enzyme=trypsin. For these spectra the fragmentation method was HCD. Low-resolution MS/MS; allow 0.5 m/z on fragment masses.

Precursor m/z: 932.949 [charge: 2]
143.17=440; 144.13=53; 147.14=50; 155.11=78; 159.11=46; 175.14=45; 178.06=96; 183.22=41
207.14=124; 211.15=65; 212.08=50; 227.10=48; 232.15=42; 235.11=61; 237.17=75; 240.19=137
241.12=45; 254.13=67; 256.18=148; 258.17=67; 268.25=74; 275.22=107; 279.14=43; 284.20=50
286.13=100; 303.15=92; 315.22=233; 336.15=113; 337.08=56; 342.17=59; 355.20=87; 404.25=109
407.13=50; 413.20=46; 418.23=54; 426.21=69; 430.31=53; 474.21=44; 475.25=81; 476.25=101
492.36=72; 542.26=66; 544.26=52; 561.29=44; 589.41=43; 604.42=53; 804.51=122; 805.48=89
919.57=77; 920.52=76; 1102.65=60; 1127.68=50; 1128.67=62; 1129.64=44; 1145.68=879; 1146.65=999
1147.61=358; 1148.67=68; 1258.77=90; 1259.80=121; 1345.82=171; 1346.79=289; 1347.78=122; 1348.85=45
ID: AYDGLSLPEDAETVTAGR
ID confidence: 99%
Modifications: none; Share of listed intensity explained: 31%
Assigned peaks:
143.17=440 (unassigned); 144.13=53 (unassigned); 147.14=50 (unassigned); 155.11=78 (unassigned); 159.11=46 (unassigned); 175.14=45 (y1); 178.06=96 (unassigned); 183.22=41 (unassigned)
207.14=124 (a2); 211.15=65 (unassigned); 212.08=50 (unassigned); 227.10=48 (unassigned); 232.15=42 (y2); 235.11=61 (b2); 237.17=75 (unassigned); 240.19=137 (unassigned)
241.12=45 (unassigned); 254.13=67 (unassigned); 256.18=148 (unassigned); 258.17=67 (unassigned); 268.25=74 (unassigned); 275.22=107 (unassigned); 279.14=43 (unassigned); 284.20=50 (unassigned)
286.13=100 (y3-NH3); 303.15=92 (y3); 315.22=233 (unassigned); 336.15=113 (unassigned); 337.08=56 (unassigned); 342.17=59 (unassigned); 355.20=87 (unassigned); 404.25=109 (y4)
407.13=50 (b4); 413.20=46 (unassigned); 418.23=54 (unassigned); 426.21=69 (unassigned); 430.31=53 (unassigned); 474.21=44 (unassigned); 475.25=81 (unassigned); 476.25=101 (unassigned)
492.36=72 (a5); 542.26=66 (unassigned); 544.26=52 (unassigned); 561.29=44 (unassigned); 589.41=43 (b6-H2O); 604.42=53 (y6); 804.51=122 (y8); 805.48=89 (unassigned)
919.57=77 (y9); 920.52=76 (unassigned); 1102.65=60 (unassigned); 1127.68=50 (y11-H2O); 1128.67=62 (y11-NH3); 1129.64=44 (y11-NH3 13C); 1145.68=879 (y11); 1146.65=999 (unassigned)
1147.61=358 (unassigned); 1148.67=68 (unassigned); 1258.77=90 (y12); 1259.80=121 (unassigned); 1345.82=171 (y13); 1346.79=289 (unassigned); 1347.78=122 (unassigned); 1348.85=45 (unassigned)